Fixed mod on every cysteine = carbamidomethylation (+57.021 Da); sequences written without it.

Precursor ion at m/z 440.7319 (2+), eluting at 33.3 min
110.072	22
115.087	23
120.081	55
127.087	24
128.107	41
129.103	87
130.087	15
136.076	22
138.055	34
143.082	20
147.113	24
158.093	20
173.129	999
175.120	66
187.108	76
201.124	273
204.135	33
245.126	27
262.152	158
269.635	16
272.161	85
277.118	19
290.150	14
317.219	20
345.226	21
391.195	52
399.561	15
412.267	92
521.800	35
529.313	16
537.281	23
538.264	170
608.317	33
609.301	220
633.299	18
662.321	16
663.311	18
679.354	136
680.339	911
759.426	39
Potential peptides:
  SIAAFQ(+0.98)SR: high
Molecular formula: C38H61N11O13; Matched intensity: 79%; Backbone bonds with an ion: 6 of 7; From protein: Hydroperoxide isomerase ALOXE3 (ALOXE3, Q9BYJ1); Organism: Homo sapiens; Order not shown by the fragments: S1-I2
What each peak is:
173.129,a2
680.339,y6
201.124,b2
609.301,y5
538.264,y4
262.152,y2
272.161,b3
175.120,y1
120.081,imm F
391.195,y3
245.126,y2-NH3
115.087,int(AA-CO)
158.093,y1-NH3
143.082,int(AA)
277.118,int(FQ(+0.98))
663.311,y6-NH3
269.635,y4 2+
662.321,y6-H2O
290.150,int(AAF)

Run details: The sample was prepared from Homo sapiens. The digest was prepared with trypsin. The method of fragmentation was HCD.